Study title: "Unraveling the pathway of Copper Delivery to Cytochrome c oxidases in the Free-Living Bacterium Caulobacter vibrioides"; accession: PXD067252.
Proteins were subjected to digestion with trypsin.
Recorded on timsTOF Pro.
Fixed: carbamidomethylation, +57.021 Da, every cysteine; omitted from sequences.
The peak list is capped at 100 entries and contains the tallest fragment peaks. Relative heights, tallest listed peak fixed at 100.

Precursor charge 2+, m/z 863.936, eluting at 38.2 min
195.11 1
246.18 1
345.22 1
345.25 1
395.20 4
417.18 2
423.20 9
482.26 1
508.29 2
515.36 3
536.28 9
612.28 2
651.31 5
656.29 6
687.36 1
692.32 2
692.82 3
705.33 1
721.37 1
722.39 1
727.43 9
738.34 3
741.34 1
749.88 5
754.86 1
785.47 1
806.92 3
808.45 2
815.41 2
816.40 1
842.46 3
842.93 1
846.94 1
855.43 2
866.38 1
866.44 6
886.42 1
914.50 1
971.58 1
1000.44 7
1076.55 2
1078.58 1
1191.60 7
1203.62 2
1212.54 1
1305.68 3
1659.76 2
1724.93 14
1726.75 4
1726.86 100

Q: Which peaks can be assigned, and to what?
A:
m/z 246.18: y2
m/z 345.25: y3
m/z 515.36: y5
m/z 727.43: y7
m/z 842.46: y8
m/z 1076.55: y10
m/z 1191.60: y11
m/z 721.37: y13²⁺
m/z 749.88: y14²⁺
m/z 423.20: b4
m/z 536.28: b5
m/z 651.31: b6
m/z 738.34: b7
m/z 1000.44: b9
m/z 656.29: b12²⁺
m/z 741.34: b14²⁺
m/z 395.20: a4
m/z 508.29: a5
m/z 855.43: p-NH3²⁺
m/z 1726.86: p
m/z 482.26: internal-PDVAV

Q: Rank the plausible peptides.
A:
#1 DLGHIDSFDPDVAVVK (secure)